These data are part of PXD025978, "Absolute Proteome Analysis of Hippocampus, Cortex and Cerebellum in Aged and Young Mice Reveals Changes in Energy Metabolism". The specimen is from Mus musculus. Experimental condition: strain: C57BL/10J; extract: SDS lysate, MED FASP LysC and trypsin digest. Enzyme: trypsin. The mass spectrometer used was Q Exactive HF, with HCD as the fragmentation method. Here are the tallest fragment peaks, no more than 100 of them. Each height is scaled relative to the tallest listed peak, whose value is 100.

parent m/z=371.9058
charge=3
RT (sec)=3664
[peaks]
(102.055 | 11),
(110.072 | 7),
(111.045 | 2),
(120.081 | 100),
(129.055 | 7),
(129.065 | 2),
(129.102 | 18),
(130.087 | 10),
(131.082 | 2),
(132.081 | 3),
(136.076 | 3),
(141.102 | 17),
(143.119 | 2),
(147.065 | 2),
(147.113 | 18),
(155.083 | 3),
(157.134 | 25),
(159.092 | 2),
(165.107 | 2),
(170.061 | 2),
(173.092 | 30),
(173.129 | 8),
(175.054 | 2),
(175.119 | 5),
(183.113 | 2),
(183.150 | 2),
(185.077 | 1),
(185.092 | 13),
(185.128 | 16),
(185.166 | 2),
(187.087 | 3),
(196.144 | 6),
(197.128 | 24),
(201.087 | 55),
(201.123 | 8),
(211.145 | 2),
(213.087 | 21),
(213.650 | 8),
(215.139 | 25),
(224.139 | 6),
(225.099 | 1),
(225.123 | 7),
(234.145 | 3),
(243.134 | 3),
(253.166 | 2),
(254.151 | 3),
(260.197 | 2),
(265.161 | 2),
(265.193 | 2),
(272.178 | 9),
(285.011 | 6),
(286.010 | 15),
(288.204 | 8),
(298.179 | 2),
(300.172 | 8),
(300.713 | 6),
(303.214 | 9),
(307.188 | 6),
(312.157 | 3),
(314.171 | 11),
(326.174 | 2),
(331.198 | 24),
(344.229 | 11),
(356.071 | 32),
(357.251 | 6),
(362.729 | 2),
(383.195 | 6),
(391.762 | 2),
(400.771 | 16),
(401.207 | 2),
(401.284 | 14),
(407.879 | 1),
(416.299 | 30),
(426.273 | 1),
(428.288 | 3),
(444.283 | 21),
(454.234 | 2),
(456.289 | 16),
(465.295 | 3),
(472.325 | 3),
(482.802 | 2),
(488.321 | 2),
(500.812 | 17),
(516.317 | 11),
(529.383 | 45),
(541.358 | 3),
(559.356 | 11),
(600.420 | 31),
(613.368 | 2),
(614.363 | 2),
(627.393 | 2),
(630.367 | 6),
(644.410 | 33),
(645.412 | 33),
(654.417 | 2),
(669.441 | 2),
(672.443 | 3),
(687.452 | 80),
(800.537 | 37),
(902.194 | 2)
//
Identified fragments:
- 687.452: y6
- 529.383: y4
- 800.537: y7
- 600.420: y5
- 416.299: y3
- 157.134: a2
- 129.102: y1-H2O
- 147.113: y1
- 500.812: y9^2+
- 185.128: b2
- 456.289: y8-H2O^2+
- 400.771: y7^2+
- 344.229: y6^2+
- 314.171: b3
- 102.055: E immonium
- 130.087: y1-NH3
- 303.214: y2
- 300.713: y5^2+
- 465.295: y8^2+
- 265.193: y4^2+
- 669.441: y6-H2O
- 401.207: AELS internal
- 391.762: y7-H2O^2+
Best candidate: IAELSAIIRK
Estimated confidence: firm, 99%
Alternatives: none
PTMs: none | Error: +3.4 ppm | Backbone bonds with an ion: 9 of 9 | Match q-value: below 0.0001 | Taxon: Mus musculus | Observed mass: 1112.696 Da | Residues whose order the peaks leave open: none